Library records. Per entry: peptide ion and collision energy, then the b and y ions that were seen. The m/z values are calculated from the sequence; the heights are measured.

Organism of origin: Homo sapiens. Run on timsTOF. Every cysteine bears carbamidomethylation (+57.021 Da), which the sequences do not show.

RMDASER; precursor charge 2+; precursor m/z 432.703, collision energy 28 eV
391.194 999 y3
403.176 615 b3
462.231 562 y4
474.213 569 b4
561.245 582 b5
577.258 457 y5
690.288 351 b6
708.298 377 y6

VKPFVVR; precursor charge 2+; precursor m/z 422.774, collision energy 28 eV
274.187 33 y2
373.256 99 y3
520.324 227 y4
571.360 43 b5
617.377 999 y5
670.429 28 b6
745.472 59 y6

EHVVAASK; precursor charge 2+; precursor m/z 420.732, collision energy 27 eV
267.109 999 b2
305.182 776 y3
366.177 753 b3
376.219 838 y4
465.246 569 b4
475.287 384 y5
536.283 707 b5
574.356 983 y6
607.320 569 b6
711.415 438 y7

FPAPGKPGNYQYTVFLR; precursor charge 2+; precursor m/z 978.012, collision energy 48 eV
435.271 999 y3
470.240 546 b5
598.335 964 b6
926.509 569 y7
1357.690 616 y11

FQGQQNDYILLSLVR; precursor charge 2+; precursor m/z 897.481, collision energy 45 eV
274.187 581 y2
276.134 410 b2
333.156 311 b3
387.271 410 y3
461.214 483 b4
474.303 999 y4
587.388 745 y5
589.273 237 b5
700.472 819 y6
813.556 450 y7
818.343 197 b7
976.619 410 y8
981.406 508 b8
1091.646 622 y9
1094.490 303 b9
1207.574 237 b10
1320.658 426 b11
1333.747 434 y11

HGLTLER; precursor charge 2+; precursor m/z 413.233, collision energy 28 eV
195.088 222 b2
308.172 172 b3
409.219 264 b4
417.246 527 y3
518.293 372 y4
522.303 233 b5
631.377 308 y5
651.346 311 b6
688.399 999 y6

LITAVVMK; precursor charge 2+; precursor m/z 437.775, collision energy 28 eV
227.175 522 b2
278.153 386 y2
377.222 583 y3
399.260 257 b4
476.290 83 y4
498.329 303 b5
547.327 409 y5
648.375 999 y6
761.459 787 y7